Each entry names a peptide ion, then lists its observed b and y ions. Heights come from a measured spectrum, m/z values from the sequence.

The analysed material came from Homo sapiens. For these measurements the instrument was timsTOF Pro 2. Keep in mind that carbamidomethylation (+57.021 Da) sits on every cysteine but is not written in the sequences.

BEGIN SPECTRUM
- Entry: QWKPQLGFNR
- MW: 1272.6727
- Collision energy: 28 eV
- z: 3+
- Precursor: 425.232
mz, Height [%], label
493.252, 100.00, y4
540.293, 32.40, b4
606.336, 26.86, y5
289.162, 21.30, y2
436.230, 18.05, y3
734.394, 11.57, y6
550.288, 7.41, b9^2
831.447, 5.55, y7
493.266, 4.63, b8^2
END SPECTRUM

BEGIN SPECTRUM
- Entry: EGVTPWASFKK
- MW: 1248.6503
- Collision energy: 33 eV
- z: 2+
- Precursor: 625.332
mz, Height [%], label
509.308, 100.00, y4
387.187, 98.49, b4
863.477, 78.81, y7
580.345, 74.22, y5
766.425, 72.71, y6
187.071, 66.65, b2
1103.552, 66.65, b10
964.525, 63.62, y8
286.140, 62.11, b3
741.357, 40.92, b7
1063.594, 36.35, y9
422.276, 34.84, y3
END SPECTRUM

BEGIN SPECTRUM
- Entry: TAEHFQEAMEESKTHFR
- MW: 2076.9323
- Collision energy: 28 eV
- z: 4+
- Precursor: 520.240
mz, Height [%], label
452.735, 100.00, y7^2
586.262, 90.23, b5
459.246, 85.89, y3
344.698, 76.07, y5^2
322.187, 67.38, y2
560.294, 63.04, y4
517.257, 61.96, y8^2
714.321, 52.20, b6
775.421, 52.20, y6
523.224, 48.90, b9^2
357.664, 45.65, b6^2
388.214, 44.56, y6^2
688.389, 43.48, y5
618.296, 41.31, y10^2
1033.506, 38.04, y8
439.194, 36.96, b4
820.380, 34.79, y13^2
1235.584, 32.62, y10
582.777, 25.00, y9^2
230.127, 23.91, y3^2
1174.483, 16.31, b10
904.464, 10.87, y7
END SPECTRUM

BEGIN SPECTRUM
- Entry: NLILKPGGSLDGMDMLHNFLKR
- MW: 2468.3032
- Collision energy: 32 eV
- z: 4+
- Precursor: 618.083
mz, Height [%], label
563.366, 100.00, y4
677.409, 100.00, y5
407.738, 90.43, y6^2
1361.682, 84.91, y11
587.313, 82.18, y9^2
927.552, 82.18, y7
867.427, 78.08, y15^2
681.344, 73.97, y11^2
1008.511, 73.97, y18^2
738.858, 68.51, y12^2
341.218, 67.14, b3
944.464, 67.14, y17^2
1058.593, 52.05, y8
416.298, 41.09, y3
895.937, 34.25, y16^2
814.468, 31.52, y6
1173.620, 16.44, y9
303.214, 13.70, y2
1304.660, 13.70, y10
END SPECTRUM

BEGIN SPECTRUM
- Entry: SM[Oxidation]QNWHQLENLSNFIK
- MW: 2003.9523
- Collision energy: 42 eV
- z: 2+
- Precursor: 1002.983
mz, Height [%], label
407.265, 100.00, y3
663.255, 89.31, b5
608.340, 75.00, y5
1205.652, 70.21, y10
964.510, 66.65, y8
835.467, 65.48, y7
1170.500, 61.91, b9
800.314, 36.91, b6
1397.627, 36.91, b11
721.424, 14.28, y6
1077.594, 13.10, y9
1642.834, 13.10, y13
521.308, 11.90, y4
928.373, 11.90, b7
1342.711, 11.90, y11
END SPECTRUM

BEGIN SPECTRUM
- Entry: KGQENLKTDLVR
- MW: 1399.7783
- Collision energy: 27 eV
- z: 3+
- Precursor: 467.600
mz, Height [%], label
603.346, 100.00, y5
544.309, 84.72, y9^2
1087.611, 79.15, y9
479.788, 76.37, y8^2
731.441, 59.72, y6
502.298, 58.35, y4
274.187, 56.93, y2
636.849, 51.37, y11^2
670.352, 48.61, b6
387.271, 45.83, y3
844.525, 18.05, y7
557.268, 13.89, b5
798.447, 13.89, b7
END SPECTRUM

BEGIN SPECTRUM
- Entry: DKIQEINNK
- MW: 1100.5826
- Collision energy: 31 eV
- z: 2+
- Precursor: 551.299
mz, Height [%], label
841.441, 100.00, b7
858.468, 87.70, y7
488.283, 82.47, y4
955.484, 80.71, b8
617.325, 68.41, y5
261.156, 64.89, y2
375.199, 59.67, y3
745.384, 42.11, y6
614.314, 19.30, b5
END SPECTRUM

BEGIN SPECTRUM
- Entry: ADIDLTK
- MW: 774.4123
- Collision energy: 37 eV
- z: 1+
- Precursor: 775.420
mz, Height [%], label
415.182, 100.00, b4
528.266, 73.34, b5
589.356, 56.20, y5
248.160, 43.80, y2
361.245, 43.80, y3
476.271, 40.94, y4
629.314, 37.13, b6
704.383, 10.47, y6
END SPECTRUM

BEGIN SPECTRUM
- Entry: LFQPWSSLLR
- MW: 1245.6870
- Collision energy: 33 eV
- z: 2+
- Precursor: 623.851
mz, Height [%], label
288.203, 100.00, y2
858.483, 76.86, y7
986.542, 60.01, y8
401.287, 42.11, y3
575.351, 36.84, y5
488.319, 30.52, y4
761.430, 30.52, y6
261.160, 26.32, b2
1133.610, 24.21, y9
END SPECTRUM

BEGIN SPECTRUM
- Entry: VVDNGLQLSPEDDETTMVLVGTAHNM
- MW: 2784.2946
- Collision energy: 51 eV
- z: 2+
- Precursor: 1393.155
mz, Height [%], label
401.160, 100.00, y3
472.197, 84.42, y4
729.335, 84.42, y7
1173.575, 81.84, y11
926.494, 55.86, b9
726.378, 41.55, b7
1633.720, 40.26, y15
630.266, 25.98, y6
1518.693, 25.98, y14
842.419, 15.59, y8
839.462, 14.28, b8
941.487, 14.28, y9
END SPECTRUM

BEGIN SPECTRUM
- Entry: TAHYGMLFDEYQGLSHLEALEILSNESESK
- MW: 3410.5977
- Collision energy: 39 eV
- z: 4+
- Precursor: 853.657
mz, Height [%], label
1046.975, 100.00, b18^2
893.421, 90.43, y8
780.337, 82.96, y7
583.253, 74.46, b10^2
893.447, 73.39, y16^2
1203.557, 64.89, b21^2
921.429, 61.72, b8
579.262, 57.47, y5
473.214, 55.32, b4
1082.494, 55.32, b19^2
1139.036, 51.07, b20^2
387.684, 48.93, b7^2
530.236, 47.88, b5
982.454, 47.88, b17^2
1042.529, 47.88, y19^2
1124.061, 44.68, y20^2
1135.548, 44.68, y10
1036.456, 39.36, b9
234.145, 36.18, y2
310.151, 35.11, b3
1188.582, 35.11, y21^2
1246.095, 30.86, y22^2
447.214, 28.74, y8^2
925.912, 28.74, b16^2
661.276, 24.46, b6
781.401, 24.46, y14^2
693.305, 23.40, y6
1260.099, 22.34, b22^2
450.219, 21.28, y4
774.360, 11.70, b7
1006.505, 11.70, y9
1328.562, 11.70, b11
978.500, 10.64, y18^2
1165.498, 10.64, b10
1561.796, 10.64, y14
END SPECTRUM

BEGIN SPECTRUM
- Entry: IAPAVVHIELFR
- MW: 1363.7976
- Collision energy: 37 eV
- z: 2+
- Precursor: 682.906
mz, Height [%], label
814.457, 100.00, y6
677.398, 82.52, y5
913.525, 55.86, y7
435.271, 36.82, y3
1180.684, 26.98, y10
322.187, 20.00, y2
1083.631, 18.73, y9
282.181, 18.41, b3
452.287, 18.41, b5
1012.594, 17.46, y8
564.314, 15.23, y4
353.218, 14.60, b4
1251.721, 9.52, y11
688.414, 7.30, b7
551.355, 3.17, b6
END SPECTRUM

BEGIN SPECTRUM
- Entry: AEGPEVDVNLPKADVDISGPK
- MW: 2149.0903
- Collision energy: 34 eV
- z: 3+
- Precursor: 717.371
mz, Height [%], label
201.087, 100.00, b2
833.954, 92.63, y16^2
718.357, 74.76, b14^2
726.906, 74.76, y14^2
258.108, 72.61, b3
515.282, 70.51, y10^2
484.204, 67.38, b5
563.809, 67.38, y11^2
501.303, 66.31, y5
947.002, 65.28, y18^2
975.513, 61.04, y19^2
784.420, 60.01, y15^2
1353.737, 60.01, y13
898.475, 43.16, y17^2
616.330, 39.99, y6
715.398, 35.79, y7
901.463, 31.57, y9
677.372, 28.42, y13^2
620.351, 26.32, y12^2
1126.610, 26.32, y11
244.166, 25.27, y2
388.219, 22.11, y4
830.425, 22.11, y8
1567.833, 13.68, y15
825.404, 12.63, b16^2
698.299, 10.53, b7
END SPECTRUM